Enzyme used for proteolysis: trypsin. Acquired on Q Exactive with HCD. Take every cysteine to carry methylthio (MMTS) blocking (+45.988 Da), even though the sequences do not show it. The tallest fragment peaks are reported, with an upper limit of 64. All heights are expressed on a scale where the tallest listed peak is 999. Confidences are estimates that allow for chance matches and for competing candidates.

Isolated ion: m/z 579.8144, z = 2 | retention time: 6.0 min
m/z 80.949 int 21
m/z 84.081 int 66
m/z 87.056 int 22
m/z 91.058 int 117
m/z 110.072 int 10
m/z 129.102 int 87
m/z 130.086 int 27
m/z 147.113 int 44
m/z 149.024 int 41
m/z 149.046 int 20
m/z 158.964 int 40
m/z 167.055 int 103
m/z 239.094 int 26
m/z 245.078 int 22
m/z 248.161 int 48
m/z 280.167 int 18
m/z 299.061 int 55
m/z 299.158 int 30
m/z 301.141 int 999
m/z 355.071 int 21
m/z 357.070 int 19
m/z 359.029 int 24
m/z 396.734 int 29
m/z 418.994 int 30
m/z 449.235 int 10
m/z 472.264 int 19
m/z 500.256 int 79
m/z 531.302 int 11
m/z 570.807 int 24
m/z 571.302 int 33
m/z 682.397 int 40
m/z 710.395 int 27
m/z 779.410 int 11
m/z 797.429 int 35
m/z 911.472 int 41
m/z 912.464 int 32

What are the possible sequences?
- RSNAAPLSNTK 0.99

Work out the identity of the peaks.
129.102 [y1-H2O], 500.256 [b5], 84.081 [Imm-K-NH3], 248.161 [y2], 147.113 [y1], 911.472 [b9], 682.397 [a7], 797.429 [b8], 571.302 [p-NH3 2+], 299.158 [b6 2+], 130.086 [y1-NH3], 710.395 [b7], 570.807 [p-H2O 2+], 87.056 [Imm-N], 472.264 [a5], 779.410 [b8-H2O], 449.235 [y4]

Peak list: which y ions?
y1, y2 and y4.

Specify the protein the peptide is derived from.
PHD finger protein 3 (PHF3, Q92576), residues 149 to 159.

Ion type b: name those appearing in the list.
b5, b6, b7, b8 and b9.

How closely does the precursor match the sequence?
The deviation from the calculated m/z of 579.8149 is -0.9 ppm.